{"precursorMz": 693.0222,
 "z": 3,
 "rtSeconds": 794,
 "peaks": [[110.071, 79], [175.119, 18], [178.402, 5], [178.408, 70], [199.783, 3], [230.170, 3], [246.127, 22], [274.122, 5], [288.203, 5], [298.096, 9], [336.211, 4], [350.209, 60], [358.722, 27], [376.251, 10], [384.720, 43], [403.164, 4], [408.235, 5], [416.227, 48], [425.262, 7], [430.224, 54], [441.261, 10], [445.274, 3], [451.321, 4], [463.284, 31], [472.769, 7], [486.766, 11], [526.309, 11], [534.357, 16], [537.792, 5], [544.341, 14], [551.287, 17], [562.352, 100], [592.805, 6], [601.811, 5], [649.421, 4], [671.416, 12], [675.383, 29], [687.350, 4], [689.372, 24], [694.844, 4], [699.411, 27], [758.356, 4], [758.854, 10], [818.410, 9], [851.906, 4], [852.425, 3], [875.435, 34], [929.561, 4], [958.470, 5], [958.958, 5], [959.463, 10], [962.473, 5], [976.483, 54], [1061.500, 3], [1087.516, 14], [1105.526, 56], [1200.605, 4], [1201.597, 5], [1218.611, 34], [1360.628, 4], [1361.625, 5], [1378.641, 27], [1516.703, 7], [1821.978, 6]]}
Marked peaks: 110.071 [immonium H], 175.119 [y1+], 246.127 [int C[+57.0215]L-CO], 274.122 [int C[+57.0215]L], 288.203 [y2+], 298.096 [int HC[+57.0215]], 350.209 [b4++], 376.251 [b1+], 403.164 [int C[+57.0215]LE], 408.235 [y3-NH3+], 425.262 [y3+], 430.224 [b5++], 445.274 [b2-H2O+], 463.284 [b2+], 486.766 [b6++], 526.309 [y4+], 534.357 [a3+], 544.341 [b3-H2O+], 551.287 [b7++], 562.352 [b3+], 592.805 [b8-H2O++], 601.811 [b8++], 671.416 [a4+], 687.350 [precursor-NH3+++], 689.372 [y5+], 694.844 [b10++], 699.411 [b4+], 758.356 [y12++], 818.410 [y6+], 875.435 [y7+], 958.470 [y8-H2O+], 959.463 [y8-NH3+], 976.483 [y8+], 1087.516 [y9-H2O+], 1105.526 [y9+], 1200.605 [y10-H2O+], 1218.611 [y10+], 1360.628 [y11-H2O+], 1361.625 [y11-NH3+], 1378.641 [y11+]
Shortlist:
#1 [+304.2071]-ASVHC[+57.0215]LETGEYTHIR: secure
Modifications: a TMTpro tag on the N-terminus and carbamidomethylation on C5
Formula: C83[13C]7H142N24[15N]2O28S
Calculated mass: 2076.0383 Da
Precursor error: +3.1 ppm
Bond coverage: 14 of 14
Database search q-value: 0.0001
From protein: THO complex subunit 2 (THOC2, Q8NI27)
Location: 1107-1121
Precursor neutral mass: 2076.045 Da

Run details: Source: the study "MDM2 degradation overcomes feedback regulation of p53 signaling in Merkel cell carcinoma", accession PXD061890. Sample: Homo sapiens. The peptides come from proteins digested with trypsin. MS/MS on Orbitrap Fusion Lumos, fragmentation by HCD.